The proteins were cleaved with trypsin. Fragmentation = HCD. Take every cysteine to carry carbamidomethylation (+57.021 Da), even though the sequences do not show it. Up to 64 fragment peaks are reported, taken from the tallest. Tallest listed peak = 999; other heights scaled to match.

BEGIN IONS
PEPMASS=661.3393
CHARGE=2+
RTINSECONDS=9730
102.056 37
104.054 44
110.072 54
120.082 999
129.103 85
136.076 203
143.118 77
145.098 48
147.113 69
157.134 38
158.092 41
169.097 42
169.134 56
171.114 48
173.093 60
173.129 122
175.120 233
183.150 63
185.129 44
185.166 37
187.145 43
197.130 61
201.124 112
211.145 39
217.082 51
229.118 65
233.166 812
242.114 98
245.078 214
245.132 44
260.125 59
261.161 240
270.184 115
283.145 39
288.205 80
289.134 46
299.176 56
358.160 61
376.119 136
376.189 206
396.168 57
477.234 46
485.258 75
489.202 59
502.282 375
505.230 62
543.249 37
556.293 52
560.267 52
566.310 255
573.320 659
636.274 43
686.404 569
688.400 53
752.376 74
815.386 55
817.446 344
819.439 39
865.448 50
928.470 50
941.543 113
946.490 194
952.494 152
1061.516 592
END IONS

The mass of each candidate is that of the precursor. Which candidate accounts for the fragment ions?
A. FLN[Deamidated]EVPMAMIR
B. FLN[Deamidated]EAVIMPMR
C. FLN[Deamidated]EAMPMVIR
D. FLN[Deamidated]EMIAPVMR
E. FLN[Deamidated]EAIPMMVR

D
Matched b and y ions: 8 for A, 7 for B, 8 for C, 11 for D and 7 for E.

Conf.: almost certain
Peak labels:
  175.120 y1
  502.282 y4
  573.320 y5
  686.404 y6
  817.446 y7
  946.490 y8
  1061.516 y9
  261.161 b2
  376.189 b3
  505.230 b4
  636.274 b5
  158.092 y1-NH3
  289.134 y2-NH3
  485.258 y4-NH3
  556.293 y5-NH3
  928.470 y8-H2O
  233.166 a2
  477.234 a4
  157.134 IA-CO internal
  169.097 AP internal
  169.134 PV-CO internal
  185.129 IA internal
  197.130 PV internal
  201.124 LN[Deamidated]-CO internal
  217.082 N[Deamidated]E-CO internal
  229.118 LN[Deamidated] internal
  245.078 N[Deamidated]E internal
  245.132 MI internal
  358.160 LN[Deamidated]E internal
  376.119 N[Deamidated]EM internal
  489.202 LN[Deamidated]EM internal
  102.056 imm. E
  104.054 imm. M
  120.082 imm. F